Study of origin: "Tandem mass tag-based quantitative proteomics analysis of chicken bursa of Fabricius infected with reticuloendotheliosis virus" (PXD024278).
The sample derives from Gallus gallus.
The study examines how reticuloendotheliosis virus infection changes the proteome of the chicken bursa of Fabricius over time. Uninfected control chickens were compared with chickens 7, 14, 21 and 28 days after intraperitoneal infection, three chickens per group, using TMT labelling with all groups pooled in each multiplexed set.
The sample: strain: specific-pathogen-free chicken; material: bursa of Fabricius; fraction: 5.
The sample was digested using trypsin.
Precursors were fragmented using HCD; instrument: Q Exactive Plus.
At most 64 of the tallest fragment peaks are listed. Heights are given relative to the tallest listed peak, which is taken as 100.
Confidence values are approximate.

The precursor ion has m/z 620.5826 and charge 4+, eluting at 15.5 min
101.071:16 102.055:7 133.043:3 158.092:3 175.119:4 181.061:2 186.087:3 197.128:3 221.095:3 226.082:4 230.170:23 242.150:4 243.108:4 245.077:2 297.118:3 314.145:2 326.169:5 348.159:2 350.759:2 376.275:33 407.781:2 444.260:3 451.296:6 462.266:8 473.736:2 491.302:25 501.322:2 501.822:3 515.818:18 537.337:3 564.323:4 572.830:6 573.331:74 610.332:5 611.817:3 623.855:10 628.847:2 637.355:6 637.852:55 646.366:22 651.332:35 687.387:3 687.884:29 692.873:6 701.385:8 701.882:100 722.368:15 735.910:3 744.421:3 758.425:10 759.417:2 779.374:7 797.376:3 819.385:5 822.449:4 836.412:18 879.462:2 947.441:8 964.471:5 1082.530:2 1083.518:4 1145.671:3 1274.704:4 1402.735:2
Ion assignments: y1 +K(+229.16) 376.275, y2 +D 491.302, y3 +C(+57.02) 651.332, y3^2 326.169, y4 +A 722.368, y5 +N 836.412, y6 +Q 964.471, b2^2 +(+229.16)-K(+229.16)L 350.759, b4^2 +GG 407.781, b5^2 +S 451.296, b6^2 +E 515.818, b7^2 +D 573.331, b8 +E 1274.704, b8^2 637.852, b9^2 +Q 701.882, b10^2 +I 758.425, b11^2 +Q 822.449, y5-NH3 819.385, y6-NH3 947.441, y6-H2O^2 473.736, b7-H2O^2 564.323, b8-H2O^2 628.847, b9-H2O^2 692.873, internal NA-CO 158.092, internal NA 186.087, internal QI 242.150, internal QN 243.108, internal ED 245.077, internal QNA 314.145, Q immonium 101.071, E immonium 102.055, C(cam) immonium 133.043, intact tag 230.170
Match: (+229.16)-K(+229.16)LGGSEDEQIQNAC(+57.02)DK(+229.16) - secure
PTMs: a TMT 6/10/11-plex tag on the N-terminus, a TMT 6/10/11-plex tag on K1, carbamidomethylation on C14 and a TMT 6/10/11-plex tag on K16
Molecular formula: C95[13C]12H178N25[15N]3O36S
Precursor error: +0.8 ppm
Matched intensity: 76%
Backbone bonds with an ion: 13 of 15
Precursor neutral mass: 2478.301 Da
Residues the ladder does not order: K1-L2